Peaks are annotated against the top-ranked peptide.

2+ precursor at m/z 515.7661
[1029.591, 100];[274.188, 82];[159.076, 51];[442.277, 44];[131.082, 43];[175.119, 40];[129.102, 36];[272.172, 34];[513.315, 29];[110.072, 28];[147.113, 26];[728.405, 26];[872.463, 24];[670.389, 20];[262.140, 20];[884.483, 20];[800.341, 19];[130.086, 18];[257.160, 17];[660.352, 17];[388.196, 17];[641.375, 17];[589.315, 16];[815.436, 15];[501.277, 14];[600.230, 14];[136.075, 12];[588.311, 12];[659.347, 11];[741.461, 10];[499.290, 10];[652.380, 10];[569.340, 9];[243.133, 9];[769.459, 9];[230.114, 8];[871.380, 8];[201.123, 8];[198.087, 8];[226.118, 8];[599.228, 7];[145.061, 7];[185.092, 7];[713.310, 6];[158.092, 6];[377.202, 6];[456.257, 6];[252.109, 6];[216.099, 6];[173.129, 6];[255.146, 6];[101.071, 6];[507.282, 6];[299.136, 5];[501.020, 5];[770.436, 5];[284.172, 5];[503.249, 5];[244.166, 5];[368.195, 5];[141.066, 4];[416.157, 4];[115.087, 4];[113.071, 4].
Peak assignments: 159.076 -> b2, 442.277 -> y4, 131.082 -> a2, 175.119 -> y1, 513.315 -> y5, 728.405 -> y7, 872.463 -> y9, 257.160 -> y5++, 641.375 -> y6, 815.436 -> y8, 198.087 -> b3-H2O, 226.118 -> int. APG, 158.092 -> y1-NH3, 216.099 -> b3, 101.071 -> imm Q, 141.066 -> b2-H2O
Rank 1: ASGSSQAPGLR (prob. 99%)
Chemical formula: C41H71N15O16
Monoisotopic mass: 1029.5203 Da
Mass error: -2.6 ppm
Intensity explained: 33%
Cleavages seen: 7 of 10
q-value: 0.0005
Protein match: A-kinase anchor protein 3 (Akap3, O88987)
Location: 203-213
Neutral mass: 1029.518 Da

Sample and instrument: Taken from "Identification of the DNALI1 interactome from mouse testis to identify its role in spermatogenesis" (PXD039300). The sample was taken from Mus musculus. Recorded for this sample: material: testis; genotype: wild type; treatment: anti-DNALI1 immunoprecipitation; extract: anti-DNALI1 immunoprecipitate; method: Orbitrap Fusion HCD DDA. Enzymatic digestion was performed using trypsin. The software merged each recognised isotope cluster into one peak at charge 1.